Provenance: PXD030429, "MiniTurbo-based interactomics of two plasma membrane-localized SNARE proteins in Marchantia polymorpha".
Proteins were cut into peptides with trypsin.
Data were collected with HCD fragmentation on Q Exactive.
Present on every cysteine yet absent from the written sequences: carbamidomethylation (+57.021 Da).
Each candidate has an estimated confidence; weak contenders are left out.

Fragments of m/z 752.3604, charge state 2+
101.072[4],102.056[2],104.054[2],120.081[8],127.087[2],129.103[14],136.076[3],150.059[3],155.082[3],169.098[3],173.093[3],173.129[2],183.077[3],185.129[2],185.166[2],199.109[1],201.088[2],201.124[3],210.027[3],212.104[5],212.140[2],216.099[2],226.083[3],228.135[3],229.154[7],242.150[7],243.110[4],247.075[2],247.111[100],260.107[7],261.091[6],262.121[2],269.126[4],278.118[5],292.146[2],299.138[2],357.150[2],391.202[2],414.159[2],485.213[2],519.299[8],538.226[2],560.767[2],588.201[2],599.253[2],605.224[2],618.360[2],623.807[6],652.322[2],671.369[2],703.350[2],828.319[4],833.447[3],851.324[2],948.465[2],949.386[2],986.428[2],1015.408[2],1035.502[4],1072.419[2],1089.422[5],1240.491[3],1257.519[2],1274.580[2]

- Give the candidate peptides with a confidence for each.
  EAGPNSDNTVKLQM (confidence 99%)

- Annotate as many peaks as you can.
  150.059 -> y1; 278.118 -> y2; 391.202 -> y3; 519.299 -> y4; 618.360 -> y5; 833.447 -> y7; 948.465 -> y8; 1035.502 -> y9; 623.807 -> y11++; 652.322 -> y12++; 201.088 -> b2; 260.107 -> y2-H2O; 261.091 -> y2-NH3; 183.077 -> b2-H2O; 538.226 -> b6-H2O; 102.056 -> a1; 173.093 -> a2; 101.072 -> Imm-Q; 104.054 -> Imm-M

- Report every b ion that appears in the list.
  b2.

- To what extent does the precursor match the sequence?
  Error in ppm: +1.8 (calculated m/z 752.3590).

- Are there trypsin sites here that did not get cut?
  The sequence shows 1: after K11.